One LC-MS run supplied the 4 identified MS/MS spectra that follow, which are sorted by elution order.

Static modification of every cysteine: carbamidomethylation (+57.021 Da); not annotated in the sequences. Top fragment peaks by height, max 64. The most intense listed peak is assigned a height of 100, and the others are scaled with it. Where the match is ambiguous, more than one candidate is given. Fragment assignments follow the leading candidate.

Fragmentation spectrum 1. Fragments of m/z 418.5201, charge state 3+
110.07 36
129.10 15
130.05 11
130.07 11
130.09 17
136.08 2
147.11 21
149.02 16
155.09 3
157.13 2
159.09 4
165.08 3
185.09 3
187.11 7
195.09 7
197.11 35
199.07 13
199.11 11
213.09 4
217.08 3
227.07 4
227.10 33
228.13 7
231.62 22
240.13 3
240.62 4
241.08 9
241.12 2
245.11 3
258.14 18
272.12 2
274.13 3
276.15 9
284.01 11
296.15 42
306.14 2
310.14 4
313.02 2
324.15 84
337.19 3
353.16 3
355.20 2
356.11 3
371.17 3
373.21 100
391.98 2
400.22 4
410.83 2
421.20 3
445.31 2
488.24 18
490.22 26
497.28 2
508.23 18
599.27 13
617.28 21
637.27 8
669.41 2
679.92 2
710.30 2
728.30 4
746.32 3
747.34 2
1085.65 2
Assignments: 110.07 [immonium H] | 129.10 [y(1)-H2O] | 130.09 [y(1)-NH3] | 147.11 [y(1)] | 159.09 [immonium W] | 185.09 [PS internal] | 187.11 [y(3)(2+)] | 199.07 [SE-H2O internal] | 199.11 [PE-CO internal] | 213.09 [DP internal] | 217.08 [SE internal] | 227.10 [PE internal] | 258.14 [y(2)-H2O] | 276.15 [y(2)] | 296.15 [a(2)] | 306.14 [b(2)-H2O] | 310.14 [b(5)-H2O(2+)] | 324.15 [b(2)] | 353.16 [WPS-H2O internal] | 355.20 [y(3)-H2O] | 371.17 [WPS internal] | 373.21 [y(3)] | 421.20 [b(3)] | 488.24 [y(4)] | 490.22 [b(4)-H2O] | 508.23 [b(4)] | 599.27 [y(5)-H2O] | 617.28 [y(5)] | 637.27 [b(5)] | 728.30 [y(6)-H2O] | 746.32 [y(6)]
Interpretation: HWPSEQ[Deamidated]DPEK
Posterior probability: 99%
Mass error: +1.9 ppm | Precursor neutral mass: 1252.538 Da

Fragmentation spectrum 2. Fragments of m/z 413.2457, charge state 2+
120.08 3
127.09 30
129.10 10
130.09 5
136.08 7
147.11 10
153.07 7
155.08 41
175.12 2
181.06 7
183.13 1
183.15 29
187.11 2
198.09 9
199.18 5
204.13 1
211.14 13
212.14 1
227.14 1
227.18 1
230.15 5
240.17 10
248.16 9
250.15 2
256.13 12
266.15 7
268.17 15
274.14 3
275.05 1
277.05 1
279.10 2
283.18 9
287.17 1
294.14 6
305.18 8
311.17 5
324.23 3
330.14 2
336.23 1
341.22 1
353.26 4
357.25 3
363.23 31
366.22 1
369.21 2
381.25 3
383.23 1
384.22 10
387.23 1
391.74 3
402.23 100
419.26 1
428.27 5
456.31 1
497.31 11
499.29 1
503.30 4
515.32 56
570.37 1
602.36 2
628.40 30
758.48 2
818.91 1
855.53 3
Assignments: 127.09 [PG-CO internal] | 129.10 [y(1)-H2O] | 130.09 [y(1)-NH3] | 147.11 [y(1)] | 155.08 [PG internal] | 183.15 [PI-CO internal] | 198.09 [b(2)] | 199.18 [IL-CO internal] | 211.14 [PI internal] | 227.18 [IL internal] | 230.15 [y(2)-H2O] | 248.16 [y(2)] | 256.13 [PGT internal] | 268.17 [LPG internal] | 283.18 [a(3)] | 287.17 [y(3)-H2O] | 305.18 [y(3)] | 311.17 [b(3)] | 324.23 [PIL internal] | 363.23 [y(7)(2+)] | 369.21 [LPGT internal] | 381.25 [ILPG internal] | 384.22 [y(4)-H2O] | 402.23 [y(4)] | 497.31 [y(5)-H2O] | 503.30 [b(5)-H2O] | 515.32 [y(5)] | 628.40 [y(6)]
Interpretation: [Carbamyl]-GPILPGTK
Posterior probability: 99%
Mass error: +1.5 ppm | Precursor neutral mass: 824.477 Da

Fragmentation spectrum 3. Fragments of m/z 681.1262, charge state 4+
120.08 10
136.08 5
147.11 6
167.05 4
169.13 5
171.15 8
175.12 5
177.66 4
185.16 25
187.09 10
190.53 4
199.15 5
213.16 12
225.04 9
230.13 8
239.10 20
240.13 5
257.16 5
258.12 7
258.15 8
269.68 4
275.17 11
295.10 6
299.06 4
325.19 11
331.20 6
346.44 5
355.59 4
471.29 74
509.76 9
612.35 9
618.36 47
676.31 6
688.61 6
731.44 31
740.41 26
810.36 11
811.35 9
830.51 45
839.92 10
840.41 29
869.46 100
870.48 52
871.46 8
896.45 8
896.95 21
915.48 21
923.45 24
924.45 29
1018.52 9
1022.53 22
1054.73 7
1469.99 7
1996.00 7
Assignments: 120.08 [immonium F] | 147.11 [y(1)] | 171.15 [VV-CO internal] | 185.16 [LV-CO internal] | 199.15 [VV internal] | 213.16 [LV internal] | 230.13 [a(2)] | 257.16 [y(2)-H2O] | 258.12 [b(2)] | 258.15 [y(2)-NH3] | 275.17 [y(2)] | 325.19 [PVQ internal] | 471.29 [y(4)] | 618.36 [y(5)] | 731.44 [y(6)] | 740.41 [b(7)] | 830.51 [y(7)] | 839.92 [b(15)(2+)] | 840.41 [b(15)(2+) isotope] | 869.46 [b(8)] | 896.45 [b(16)(2+)] | 896.95 [b(16)(2+) isotope]
Interpretation: AWGARVVEPPEKDDQLVVLFPVQK isolated at M+1
Posterior probability: 85%
Also possible: something else (confidence 15%)
Precursor neutral mass: 2720.476 Da (M+1 peak)

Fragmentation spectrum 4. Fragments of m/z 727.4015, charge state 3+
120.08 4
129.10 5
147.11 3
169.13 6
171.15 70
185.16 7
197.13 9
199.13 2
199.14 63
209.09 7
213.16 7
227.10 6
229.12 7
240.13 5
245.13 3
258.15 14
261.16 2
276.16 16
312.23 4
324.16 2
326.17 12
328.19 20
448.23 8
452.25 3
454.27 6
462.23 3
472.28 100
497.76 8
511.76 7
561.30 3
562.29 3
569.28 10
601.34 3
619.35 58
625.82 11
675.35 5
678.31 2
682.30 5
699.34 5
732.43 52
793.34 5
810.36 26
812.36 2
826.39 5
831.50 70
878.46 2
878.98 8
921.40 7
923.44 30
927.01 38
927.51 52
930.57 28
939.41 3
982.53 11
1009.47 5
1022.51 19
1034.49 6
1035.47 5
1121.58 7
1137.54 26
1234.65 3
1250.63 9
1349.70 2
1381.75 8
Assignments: 120.08 [immonium F] | 129.10 [y(1)-H2O] | 147.11 [y(1)] | 169.13 [PV-CO internal] | 171.15 [a(2)] | 185.16 [LV-CO internal] | 197.13 [PV internal] | 199.14 [b(2)] | 209.09 [EP-H2O internal] | 213.16 [LV internal] | 227.10 [EP internal] | 229.12 [VE internal] | 245.13 [FP internal] | 258.15 [y(2)-H2O] | 261.16 [LF internal] | 276.16 [y(2)] | 312.23 [LVV internal] | 324.16 [EPP internal] | 326.17 [VEP internal] | 328.19 [b(3)] | 452.25 [PPEK internal] | 454.27 [y(4)-H2O] | 472.28 [y(4)] | 569.28 [b(10)(2+)] | 619.35 [y(5)] | 625.82 [b(11)(2+)] | 675.35 [b(12)(2+)] | 682.30 [PPEKDD internal] | 732.43 [y(6)] | 831.50 [y(7)] | 927.01 [y(16)(2+)] | 927.51 [y(16)(2+) isotope] | 930.57 [y(8)] | 982.53 [y(17)-H2O(2+)] | 1009.47 [b(9)] | 1137.54 [b(10)] | 1250.63 [b(11)] | 1349.70 [b(12)]
Interpretation: VVEPPEKDDQLVVLFPVQ[Deamidated]K
Posterior probability: 99%
Mass error: +2.3 ppm | Precursor neutral mass: 2179.183 Da

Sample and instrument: Sampled organism(s): Homo sapiens. Proteolytic enzyme: trypsin. Spectra were acquired by HCD fragmentation.